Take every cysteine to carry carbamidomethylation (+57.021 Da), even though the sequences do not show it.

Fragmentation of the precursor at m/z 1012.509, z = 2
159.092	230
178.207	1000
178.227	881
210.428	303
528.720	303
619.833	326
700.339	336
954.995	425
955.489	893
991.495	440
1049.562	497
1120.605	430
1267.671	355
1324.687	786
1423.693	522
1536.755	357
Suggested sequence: DPSGTK[+114.0429]GFAAFLTELAER [strong, 90%]
Molecular formula: C89H138N24O30; Cleavages seen: 6 of 17; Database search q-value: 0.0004; Protein's organism: Homo sapiens
Annotation: b6 (700.34), y17^2+ (955.00), y17^2+ isotope (955.49), y9 (1049.56), y10 (1120.61), y11 (1267.67), y12 (1324.69), b14 (1536.76)

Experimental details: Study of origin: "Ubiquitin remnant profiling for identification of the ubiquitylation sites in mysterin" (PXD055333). The sample comes from Homo sapiens. Experimental condition: strain: HEK293T; material: cells; genotype: mysterin RING finger mutant (H4014N) overexpression; extract: K-ε-GG ubiquitin remnant peptide enrichment. The protease here was trypsin. MS2 spectra: HCD, acquired on Orbitrap Fusion Lumos.